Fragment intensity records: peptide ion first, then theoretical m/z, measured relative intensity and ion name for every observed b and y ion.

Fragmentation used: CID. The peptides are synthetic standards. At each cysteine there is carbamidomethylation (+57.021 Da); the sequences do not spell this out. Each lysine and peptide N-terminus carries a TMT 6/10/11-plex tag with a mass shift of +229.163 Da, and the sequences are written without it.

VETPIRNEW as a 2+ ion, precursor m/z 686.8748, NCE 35
584.830/100 [b8++];
458.281/38 [b2];
915.468/35 [y7];
1044.511/30 [y8];
463.287/25 [b6++];
559.329/25 [b3];
769.466/25 [b5];
814.421/23 [y6];
329.239/19 [b1];
520.309/17 [b7++];
656.382/6 [b4];
604.284/3 [y4];
925.567/2 [b6]

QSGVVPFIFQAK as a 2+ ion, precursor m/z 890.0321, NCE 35
1079.645/100 [y7];
700.419/83 [b5];
601.351/56 [b4];
1178.714/28 [y8];
722.440/22 [y4];
502.282/16 [b3];
1421.835/16 [y11];
358.229/12 [b1];
376.276/11 [y1];
447.313/11 [y2];
575.371/11 [y3];
1057.624/11 [b8];
1334.803/9 [y10];
445.261/7 [b2];
835.524/7 [y5];
944.540/7 [b7];
1332.751/7 [b10];
1204.693/6 [b9];
1403.788/5 [b11];
982.592/3 [y6];
1277.782/3 [y9]

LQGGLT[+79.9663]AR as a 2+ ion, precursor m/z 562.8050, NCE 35
246.156/100 [y2];
540.254/25 [y4];
175.119/16 [y1];
782.356/14 [y7];
698.440/13 [b5];
950.491/13 [b7];
471.313/12 [b2];
654.297/11 [y6];
343.254/10 [b1];
879.454/9 [b6];
427.170/5 [y3];
585.356/5 [b4];
597.276/3 [y5];
391.681/1 [y7++]